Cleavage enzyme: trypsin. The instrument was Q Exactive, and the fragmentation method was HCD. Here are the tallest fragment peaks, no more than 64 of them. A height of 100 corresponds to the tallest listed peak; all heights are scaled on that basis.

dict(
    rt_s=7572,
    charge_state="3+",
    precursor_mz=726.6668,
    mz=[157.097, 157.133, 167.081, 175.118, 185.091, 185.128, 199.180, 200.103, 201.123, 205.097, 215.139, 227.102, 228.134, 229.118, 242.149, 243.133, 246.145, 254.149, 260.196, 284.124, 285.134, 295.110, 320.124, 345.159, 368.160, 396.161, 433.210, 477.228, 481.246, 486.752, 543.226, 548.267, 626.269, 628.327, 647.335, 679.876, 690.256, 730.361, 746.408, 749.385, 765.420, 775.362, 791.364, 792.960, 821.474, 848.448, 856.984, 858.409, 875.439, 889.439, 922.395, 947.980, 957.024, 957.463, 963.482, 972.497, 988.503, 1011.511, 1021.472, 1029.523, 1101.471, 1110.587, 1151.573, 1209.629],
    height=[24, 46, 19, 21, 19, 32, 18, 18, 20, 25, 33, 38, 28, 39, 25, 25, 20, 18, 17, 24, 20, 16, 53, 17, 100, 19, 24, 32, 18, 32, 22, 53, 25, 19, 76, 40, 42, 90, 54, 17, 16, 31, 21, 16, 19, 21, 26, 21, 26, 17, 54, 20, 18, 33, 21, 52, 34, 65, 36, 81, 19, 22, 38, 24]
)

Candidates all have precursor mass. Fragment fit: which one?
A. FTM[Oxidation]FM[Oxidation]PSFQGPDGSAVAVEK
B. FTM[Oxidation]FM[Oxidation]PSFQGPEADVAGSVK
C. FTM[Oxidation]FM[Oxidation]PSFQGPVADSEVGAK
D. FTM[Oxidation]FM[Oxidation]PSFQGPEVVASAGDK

D, which is FTM[Oxidation]FM[Oxidation]PSFQGPEVVASAGDK. In terms of matched b and y ions, the counts are 7 for A, 8 for B, 7 for C and 11 for D.

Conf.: near certain, 99%
Annotated peaks: 477.228: y_5; 548.267: y_6; 647.335: y_7; 746.408: y_8; 875.439: y_9; 972.497: y_10; 486.752: y_10++; 1029.523: y_11; 396.161: b_3; 543.226: b_4; 690.256: b_5; 858.409: y_9-NH3; 1011.511: y_11-H2O; 368.160: a_3; 284.124: int. GPE